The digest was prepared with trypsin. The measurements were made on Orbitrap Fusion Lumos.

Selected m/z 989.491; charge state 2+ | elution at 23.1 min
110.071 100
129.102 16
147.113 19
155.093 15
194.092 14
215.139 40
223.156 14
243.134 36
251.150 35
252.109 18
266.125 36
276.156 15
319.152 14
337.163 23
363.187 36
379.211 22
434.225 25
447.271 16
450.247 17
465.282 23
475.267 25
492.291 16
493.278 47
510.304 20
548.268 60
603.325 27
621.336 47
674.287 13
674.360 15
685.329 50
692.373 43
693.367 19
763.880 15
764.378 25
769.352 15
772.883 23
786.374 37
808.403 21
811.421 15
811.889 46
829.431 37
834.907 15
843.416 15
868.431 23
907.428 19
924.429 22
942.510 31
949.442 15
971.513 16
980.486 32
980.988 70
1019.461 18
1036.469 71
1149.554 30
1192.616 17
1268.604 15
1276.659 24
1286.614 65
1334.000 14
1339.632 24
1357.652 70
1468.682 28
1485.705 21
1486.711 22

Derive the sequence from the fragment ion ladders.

The precursor's neutral mass is 1976.967 Da, given m/z 989.491 and charge 2+.

y ladder from the C-terminus, baseline water + proton = 19.018:
y1 147.113: +128.095 = K
y2 276.156: +129.043 = E
y3 363.187: +87.031 = S
y4 434.225: +71.038 = A
y5 548.268: +114.043 = N
y6 685.329: +137.061 = H
y7 786.374: +101.045 = T
y8 949.442: +163.068 = Y
y9 1036.469: +87.027 = S
y10 1149.554: +113.085 = L/I
y11 1286.614: +137.060 = H
y12 1357.652: +71.038 = A
y13 1485.705: +128.053 = Q
MH+ - last y ion: 492.27 = residues not identified by this step

b ladder as read from the N-terminus, with a proton (1.007) as the base:
b2 243.134: +242.127 = tentatively E + L/I, or K + N, order unknown
b4 493.278: +250.144 = tentatively H + L/I, order unknown
b5 621.336: +128.058 = Q
b6 692.373: +71.037 = A
b7 829.431: +137.058 = H
b8 942.510: +113.079 = L/I
b10 1192.616: +250.106 = tentatively S + Y, order unknown

Result: (242.127 Da)(250.144 Da)QAHLSYTHNASEK, incomplete where a mass is shown. Read L as L or I.

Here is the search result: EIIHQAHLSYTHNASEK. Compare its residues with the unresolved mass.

The gap of 242.127 is EI, calculated 242.127.
The gap of 250.144 is IH, calculated 250.143.
The whole peptide comes to 1976.970 Da, against 1976.967 measured.

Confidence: very strong
Marked peaks:
imm. H 110.071
y1-H2O 129.102
y1 147.113
a2 215.139
int(IH-CO) 223.156
b2 243.134
int(IH) 251.150
int(HN) 252.109
int(HQ) 266.125
y2 276.156
int(HQA) 337.163
y3 363.187
int(IHQ) 379.211
y4 434.225
int(IHQA) 450.247
a4 465.282
b4-H2O 475.267
int(IIHQ) 492.291
b4 493.278
y5 548.268
b5-H2O 603.325
b5 621.336
b6-H2O 674.360
y6 685.329
b6 692.373
b13-H2O++ 763.880
b13-NH3++ 764.378
y7-NH3 769.352
b13++ 772.883
y7 786.374
b14++ 808.403
b7-H2O 811.421
y14++ 811.889
b7 829.431
y15++ 868.431
b16-H2O++ 907.428
b8 942.510
y8 949.442
prec-H2O++ 980.486
prec-NH3++ 980.988
y9 1036.469
y10 1149.554
b10 1192.616
y11-H2O 1268.604
y11 1286.614
y12-H2O 1339.632
y12 1357.652
y13-NH3 1468.682
y13 1485.705
y13 isotope 1486.711